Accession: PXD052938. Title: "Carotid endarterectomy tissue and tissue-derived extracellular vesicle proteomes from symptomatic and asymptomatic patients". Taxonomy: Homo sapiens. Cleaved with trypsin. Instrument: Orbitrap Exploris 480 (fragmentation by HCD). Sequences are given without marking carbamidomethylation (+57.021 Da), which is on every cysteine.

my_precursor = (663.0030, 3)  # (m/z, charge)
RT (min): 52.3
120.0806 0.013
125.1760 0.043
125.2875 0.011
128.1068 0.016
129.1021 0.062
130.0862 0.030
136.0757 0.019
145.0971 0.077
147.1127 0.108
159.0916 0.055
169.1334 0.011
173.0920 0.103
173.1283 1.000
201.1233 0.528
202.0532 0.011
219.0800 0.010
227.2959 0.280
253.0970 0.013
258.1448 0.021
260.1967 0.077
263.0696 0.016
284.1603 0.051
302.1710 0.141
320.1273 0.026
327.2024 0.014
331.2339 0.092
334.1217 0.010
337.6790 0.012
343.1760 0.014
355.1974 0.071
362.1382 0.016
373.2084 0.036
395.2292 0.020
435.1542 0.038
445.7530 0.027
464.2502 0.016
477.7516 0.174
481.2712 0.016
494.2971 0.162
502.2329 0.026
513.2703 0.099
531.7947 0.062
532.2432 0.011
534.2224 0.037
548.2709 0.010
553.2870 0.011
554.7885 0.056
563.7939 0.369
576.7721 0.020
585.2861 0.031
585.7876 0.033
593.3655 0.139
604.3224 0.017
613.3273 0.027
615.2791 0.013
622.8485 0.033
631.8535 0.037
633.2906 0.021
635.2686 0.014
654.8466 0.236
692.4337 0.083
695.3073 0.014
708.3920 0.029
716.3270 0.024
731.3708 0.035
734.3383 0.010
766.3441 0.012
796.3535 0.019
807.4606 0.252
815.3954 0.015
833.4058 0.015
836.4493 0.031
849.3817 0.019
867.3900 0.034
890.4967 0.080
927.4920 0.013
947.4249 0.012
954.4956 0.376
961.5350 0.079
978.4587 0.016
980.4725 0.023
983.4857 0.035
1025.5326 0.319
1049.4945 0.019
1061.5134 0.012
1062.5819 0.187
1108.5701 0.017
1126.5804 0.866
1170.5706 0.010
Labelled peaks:
| m/z | ion |
|---|---|
| 147.1127 | y1 |
| 337.6790 | y6²⁺ |
| 731.3708 | y7 |
| 927.4920 | y9 |
| 464.2502 | y9²⁺ |
| 947.4249 | b8 |
| 129.1021 | y1-H2O |
| 130.0862 | y1-NH3 |
| 120.0806 | immonium F |
| 136.0757 | immonium Y |
Possible peptides:
1) YEVHPYGTLPVGPGPEFK (good, 90%)
Formula: C95H135N21O26
Mass error: -0.8 ppm
Matched intensity: 4%
Backbone bonds with an ion: 5 of 17
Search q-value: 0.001
Taxon: Homo sapiens
Likely interfering peptide: TVTAM[+15.9949]DVVYALK [z=2] - b2 201.1233, y2 260.1967, b3 302.1710, y3 331.2339, b4 373.2084, y4 494.2971, y5 593.3655, b6 635.2686, y6 692.4337, b7 734.3383, y7 807.4606, b8 833.4058, y8 954.4956, y9 1025.5326, y10 1126.5804